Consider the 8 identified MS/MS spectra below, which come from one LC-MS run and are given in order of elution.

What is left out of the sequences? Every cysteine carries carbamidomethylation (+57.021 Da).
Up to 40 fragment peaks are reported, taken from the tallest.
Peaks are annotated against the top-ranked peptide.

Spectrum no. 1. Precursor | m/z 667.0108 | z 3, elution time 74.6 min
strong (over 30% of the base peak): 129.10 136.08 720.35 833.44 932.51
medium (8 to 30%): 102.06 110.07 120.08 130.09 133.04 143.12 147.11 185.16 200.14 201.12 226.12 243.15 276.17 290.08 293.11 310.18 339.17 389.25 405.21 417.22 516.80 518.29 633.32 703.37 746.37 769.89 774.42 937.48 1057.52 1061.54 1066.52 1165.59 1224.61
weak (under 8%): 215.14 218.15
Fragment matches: 129.10: y1-18; 136.08: Y immonium; 720.35: y6; 833.44: y7; 932.51: y8; 774.42: b7; 1066.52: b9; 147.11: y1; 120.08: F immonium; 633.32: y5; 1061.54: y9; 518.29: b4; 1224.61: y10; 293.11: int(YE); 389.25: y3; 130.09: y1-17; 937.48: b8; 703.37: b6; 276.17: b2; 405.21: b3; 417.22: y7(2+); 102.06: E immonium; 1165.59: b10; 201.12: int(LS); 243.15: int(NK)
Candidate: FKEINAAYEVLSDENKK picked at isotope +1, probability 99%
Calculated monoisotopic mass: 1997.0106 Da
Matched intensity: 78%
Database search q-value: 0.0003
Order not shown by the fragments: F1-K2, N5-A6, D13-E14, N15-K16

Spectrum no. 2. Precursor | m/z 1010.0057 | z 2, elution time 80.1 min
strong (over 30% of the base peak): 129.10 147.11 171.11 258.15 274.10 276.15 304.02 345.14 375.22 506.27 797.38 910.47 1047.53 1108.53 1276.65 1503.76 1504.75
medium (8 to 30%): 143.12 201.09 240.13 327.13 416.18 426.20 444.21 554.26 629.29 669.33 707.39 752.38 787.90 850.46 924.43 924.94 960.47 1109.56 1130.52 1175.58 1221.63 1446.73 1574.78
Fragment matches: 797.38: y7; 1047.53: y9; 375.22: y3; 276.15: y2; 258.15: b3; 1276.65: y11; 910.47: y8; 1108.53: b12; 1503.76: y14; 129.10: y1-18; 147.11: y1; 274.10: int(SGE); 506.27: y4; 345.14: int(ASGE); 171.11: b2; 143.12: a2; 629.29: b8; 669.33: y5; 444.21: b5; 1574.78: y15; 1175.58: y10; 240.13: b3-18; 426.20: b5-18; 787.90: y15(2+); 201.09: int(EA); 752.38: y14(2+); 554.26: b7-18; 1221.63: b13; 1446.73: y13
Candidate: VASGEAGGITQHIGAYMVEK picked at isotope +1, probability 99%
Calculated monoisotopic mass: 2016.9939 Da
Matched intensity: 80%
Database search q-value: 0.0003
Order not shown by the fragments: V1-A2, G4-E5, G14-A15

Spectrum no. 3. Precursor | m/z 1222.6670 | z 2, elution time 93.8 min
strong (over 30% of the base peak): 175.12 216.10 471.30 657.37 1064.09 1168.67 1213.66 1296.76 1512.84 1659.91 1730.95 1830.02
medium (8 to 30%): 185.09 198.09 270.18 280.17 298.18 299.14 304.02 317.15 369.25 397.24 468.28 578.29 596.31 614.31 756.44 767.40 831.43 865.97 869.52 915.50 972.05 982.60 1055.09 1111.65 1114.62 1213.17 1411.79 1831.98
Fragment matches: 1064.09: y20(2+); 471.30: y4; 657.37: y6; 1730.95: y16; 1168.67: y11; 1296.76: y12; 216.10: b2; 1512.84: y14; 1659.91: y15; 1213.66: precursor-17(2+); 175.12: y1; 1830.02: y17; 756.44: y7; 869.52: y8; 298.18: int(PSI); 397.24: int(PSIV); 1411.79: y13; 982.60: y9; 280.17: int(PSI-18); 299.14: b3-18; 1114.62: y21(2+); 596.31: b6-18; 915.50: y17(2+); 865.97: y16(2+); 468.28: int(PSIVA); 317.15: b3; 185.09: int(PS); 198.09: b2-18; 1055.09: y20-18(2+); 767.40: b8-17; 270.18: int(LVG); 1111.65: y10; 972.05: y18(2+); 614.31: b6
Candidate: NTTPSIVAFTDKGEILVGEPAKR picked at isotope +1, probability 99%
Calculated monoisotopic mass: 2442.3118 Da
Matched intensity: 93%
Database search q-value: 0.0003
Order not shown by the fragments: N1-T2, P4-S5, G18-E19, P20-K22

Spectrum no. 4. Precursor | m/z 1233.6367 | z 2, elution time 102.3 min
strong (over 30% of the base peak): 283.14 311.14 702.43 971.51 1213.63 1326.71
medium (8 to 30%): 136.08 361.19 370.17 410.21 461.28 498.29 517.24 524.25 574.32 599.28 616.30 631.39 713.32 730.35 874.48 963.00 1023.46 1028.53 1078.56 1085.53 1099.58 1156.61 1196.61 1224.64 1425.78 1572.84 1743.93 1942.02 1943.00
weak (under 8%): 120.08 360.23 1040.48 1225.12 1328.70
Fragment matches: 1213.63: y13; 1326.71: y14; 311.14: b2; 702.43: y7; 283.14: a2; 971.51: y20(2+); 1156.61: y12; 1425.78: y15; 1099.58: y11; 1942.02: y20; 410.21: b3; 1028.53: y21(2+); 1572.84: y16; 874.48: y9; 616.30: int(PTGNFV); 136.08: Y immonium; 517.24: int(PTGNF); 370.17: int(NPTG); 1743.93: y18; 631.39: y6; 461.28: y4; 963.00: y20-17(2+); 1196.61: y13-17; 524.25: b4; 1023.46: b9-17; 361.19: int(FVN); 360.23: y3; 120.08: F immonium; 1040.48: b9
Candidate: YFVNPTGNFVIGGPQGDAGLTGRK picked at isotope +1, probability 99%
Calculated monoisotopic mass: 2464.2499 Da
Matched intensity: 84%
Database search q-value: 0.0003
Order not shown by the fragments: Y1-F2, P5-T6, G7-N8, P14-Q15, G16-D17, G19-L20, G22-K24

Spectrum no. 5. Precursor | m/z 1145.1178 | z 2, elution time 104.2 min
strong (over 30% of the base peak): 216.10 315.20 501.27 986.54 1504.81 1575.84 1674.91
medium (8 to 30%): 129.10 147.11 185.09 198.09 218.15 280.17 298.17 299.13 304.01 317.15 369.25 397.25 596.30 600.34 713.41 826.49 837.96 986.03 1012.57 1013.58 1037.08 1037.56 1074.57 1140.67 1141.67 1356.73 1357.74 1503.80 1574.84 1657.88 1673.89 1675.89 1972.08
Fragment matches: 315.20: y3; 216.10: b2; 1575.84: y15 isotope; 501.27: y5; 1504.81: y14 isotope; 298.17: y3-17; 1357.74: y13 isotope; 397.25: int(PSIV); 1013.58: y10 isotope; 1574.84: y15; 713.41: y7; 185.09: int(PS); 299.13: b3-18; 1141.67: y11 isotope; 600.34: y6; 147.11: y1; 1012.57: y10; 1356.73: y13; 1503.80: y14; 1140.67: y11; 198.09: b2-18; 129.10: y1-18; 826.49: y8; 317.15: b3; 986.03: y19(2+); 596.30: b6-18; 218.15: y2; 1673.89: y16
Candidate: NTTPSIVAFTDKGEILVGEPAK picked at isotope +2, probability 99%
Calculated monoisotopic mass: 2286.2107 Da
Matched intensity: 72%
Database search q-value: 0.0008
Order not shown by the fragments: N1-T2, P4-I6, T10-D11, G13-E14, G18-E19

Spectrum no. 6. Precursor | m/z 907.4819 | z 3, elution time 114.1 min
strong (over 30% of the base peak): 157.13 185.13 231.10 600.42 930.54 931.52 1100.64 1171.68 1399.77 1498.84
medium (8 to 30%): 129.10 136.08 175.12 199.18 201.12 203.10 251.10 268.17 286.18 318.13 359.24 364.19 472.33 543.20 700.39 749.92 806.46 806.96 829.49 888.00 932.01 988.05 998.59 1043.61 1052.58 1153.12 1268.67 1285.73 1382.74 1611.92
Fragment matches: 157.13: a2; 1100.64: y10; 1399.77: y13; 930.54: y8; 185.13: b2; 231.10: int(TE); 1171.68: y11; 1498.84: y14; 600.42: y5; 1285.73: y12; 364.19: int(LSY); 203.10: int(TE-28); 268.17: b3-18; 175.12: y1; 359.24: y3; 286.18: b3; 749.92: y14(2+); 988.05: y18(2+); 700.39: y13(2+); 201.12: int(LS); 888.00: y16(2+); 1611.92: y15; 136.08: Y immonium; 1382.74: y13-17; 318.13: int(TES); 1153.12: y22(2+); 806.96: y15(2+) isotope; 251.10: int(SY); 1043.61: y9; 829.49: y7; 806.46: y15(2+); 472.33: y4
Candidate: AITESDGALSYLVNNAGITNDKLALR picked at isotope +1, probability 99%
Calculated monoisotopic mass: 2718.4188 Da
Matched intensity: 83%
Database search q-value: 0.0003
Order not shown by the fragments: A1-I2, S5-A8, L9-S10, N20-D21, A24-L25

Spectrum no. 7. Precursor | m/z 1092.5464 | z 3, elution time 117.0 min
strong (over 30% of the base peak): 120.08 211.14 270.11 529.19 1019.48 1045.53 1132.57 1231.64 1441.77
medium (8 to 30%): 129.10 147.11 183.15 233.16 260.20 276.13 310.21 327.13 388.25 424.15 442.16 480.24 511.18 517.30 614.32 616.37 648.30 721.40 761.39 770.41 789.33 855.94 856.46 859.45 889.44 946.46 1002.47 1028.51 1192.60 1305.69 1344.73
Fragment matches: 1132.57: y9; 1441.77: y12; 1019.48: y8; 270.11: int(N[Deamidated]GP); 1231.64: y10; 120.08: F immonium; 1045.53: b9; 211.14: int(PL); 517.30: y4; 859.45: y7; 310.21: int(PLV); 183.15: int(PL-28); 721.40: y12(2+); 761.39: b6; 855.94: y15(2+); 276.13: b2; 616.37: y5; 129.10: y1-18; 889.44: b7; 147.11: y1; 648.30: b5; 327.13: int(N[Deamidated]GPG); 388.25: y3; 1192.60: b10; 1305.69: b11; 260.20: y2; 1344.73: y11; 1028.51: b9-17; 946.46: b8; 480.24: int(PGDPL)
Candidate: FQKDEIQGVFLSN[Deamidated]GPGDPLVLCNEVEQIK picked at isotope +1, probability 90%
Calculated monoisotopic mass: 3273.6227 Da
Matched intensity: 84%
Order not shown by the fragments: F1-Q2, K3-E5, S12-G14, P15-D17, N23-E24

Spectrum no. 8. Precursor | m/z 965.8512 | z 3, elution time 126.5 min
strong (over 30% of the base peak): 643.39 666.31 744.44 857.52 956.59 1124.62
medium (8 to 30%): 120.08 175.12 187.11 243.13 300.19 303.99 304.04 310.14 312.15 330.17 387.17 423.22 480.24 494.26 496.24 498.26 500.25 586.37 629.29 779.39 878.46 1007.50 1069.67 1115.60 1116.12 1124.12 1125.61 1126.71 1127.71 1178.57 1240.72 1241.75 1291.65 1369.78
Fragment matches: 956.59: y10; 857.52: y9; 643.39: y7; 744.44: y8; 1124.62: y23(2+) isotope; 1124.12: y23(2+); 175.12: y1; 586.37: y6; 243.13: int(LE); 1369.78: y14; 187.11: b2; 494.26: int(PPDLA); 629.29: b6-18; 330.17: int(LES); 310.14: int(PPD); 300.19: b3; 1115.60: y23-17(2+); 423.22: int(PPDL); 312.15: int(LES-18); 1069.67: y11
Candidate: SVLESMPPDLAGDIVENGIVLTGGGALIR picked at isotope +2, probability 90%
Calculated monoisotopic mass: 2892.5267 Da
Matched intensity: 67%
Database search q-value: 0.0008
Order not shown by the fragments: S1-V2, E4-M6, P7-V15, E16-G18, G24-I28

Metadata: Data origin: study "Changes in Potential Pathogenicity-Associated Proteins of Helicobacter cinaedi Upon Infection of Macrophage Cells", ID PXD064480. The sample under study is from Helicobacter cinaedi CCUG 18818 = ATCC BAA-847. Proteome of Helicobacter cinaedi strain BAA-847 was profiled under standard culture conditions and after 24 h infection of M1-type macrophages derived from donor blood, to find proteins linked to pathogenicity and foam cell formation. Sample conditions: strain: ATCC BAA-847. Proteolysis was carried out with trypsin. These spectra were measured on Q Exactive HF.